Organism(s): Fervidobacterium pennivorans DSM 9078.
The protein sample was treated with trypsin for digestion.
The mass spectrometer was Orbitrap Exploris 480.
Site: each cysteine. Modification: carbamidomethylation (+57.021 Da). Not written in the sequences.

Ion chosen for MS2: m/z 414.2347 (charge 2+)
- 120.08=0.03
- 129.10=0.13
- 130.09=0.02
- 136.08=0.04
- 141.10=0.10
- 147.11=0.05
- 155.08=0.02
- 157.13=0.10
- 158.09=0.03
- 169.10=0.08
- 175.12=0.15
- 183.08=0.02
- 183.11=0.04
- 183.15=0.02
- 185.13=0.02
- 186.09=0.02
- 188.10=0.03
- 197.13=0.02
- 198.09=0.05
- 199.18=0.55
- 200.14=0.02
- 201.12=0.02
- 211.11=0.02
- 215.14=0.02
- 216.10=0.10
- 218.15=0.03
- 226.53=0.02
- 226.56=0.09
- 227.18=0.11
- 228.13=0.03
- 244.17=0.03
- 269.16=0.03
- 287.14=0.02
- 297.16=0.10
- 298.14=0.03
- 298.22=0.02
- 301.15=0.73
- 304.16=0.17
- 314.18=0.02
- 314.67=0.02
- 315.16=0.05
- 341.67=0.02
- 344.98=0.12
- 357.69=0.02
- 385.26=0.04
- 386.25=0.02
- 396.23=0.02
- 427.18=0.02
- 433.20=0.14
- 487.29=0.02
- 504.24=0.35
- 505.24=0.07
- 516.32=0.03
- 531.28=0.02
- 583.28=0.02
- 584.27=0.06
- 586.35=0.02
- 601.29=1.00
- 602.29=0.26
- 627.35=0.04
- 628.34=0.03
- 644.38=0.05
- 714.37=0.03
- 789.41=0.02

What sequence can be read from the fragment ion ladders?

Converting the precursor at m/z 414.2347 (2+) to neutral mass gives 826.455 Da.

Series: y; read from: C-terminus; start: water plus a proton (19.018):
y1 175.12: +156.10 = R
y2 304.16: +129.04 = E
y3 433.20: +129.04 = E
y4 504.24: +71.04 = A
y5 601.29: +97.05 = P
y6 714.37: +113.08 = L/I
How far from the last y ion to MH+? 113.09 = L/I

Peptide: ILPAEER | calculated mass: 826.455 Da. The ladders do not distinguish L from I.

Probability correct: 99%
Ions assigned:
mz,ion
141.10,PA-CO internal
158.09,y1-NH3
169.10,PA internal
175.12,y1
199.18,a2
227.18,b2
287.14,y2-NH3
301.15,y5^2
304.16,y2
357.69,y6^2
427.18,PAEE internal
433.20,y3
504.24,y4
583.28,y5-H2O
584.27,y5-NH3
601.29,y5
714.37,y6